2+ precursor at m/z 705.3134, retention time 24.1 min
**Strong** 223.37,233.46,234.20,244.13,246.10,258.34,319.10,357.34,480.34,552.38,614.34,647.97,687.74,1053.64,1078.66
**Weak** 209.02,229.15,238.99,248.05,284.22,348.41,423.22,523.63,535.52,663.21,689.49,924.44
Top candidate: IDQEQDEETFR, probability 0.99
Mods: none | Molecular formula: C58H88N16O25 | Matched intensity: 28% | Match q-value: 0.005 | Protein match: Ankyrin and armadillo repeat-containing protein (Ankar, A2RT91) | Position in protein: 12-22 | Taxon: Mus musculus | Observed mass: 1408.612 Da | Order not shown by the fragments: I1-D2, D6-E7, T9-R11
Identified fragments: 423.22 is y3; 552.38 is y4; 924.44 is y7; 1053.64 is y8; 229.15 is b2; 357.34 is b3; 614.34 is b5

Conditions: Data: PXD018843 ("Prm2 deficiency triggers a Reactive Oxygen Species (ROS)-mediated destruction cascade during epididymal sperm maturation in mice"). The sample was obtained from Mus musculus. Proteins were subjected to digestion with trypsin. Run on LTQ Orbitrap Elite, fragmented with CID. Fragment m/z values are accurate only to about 0.5.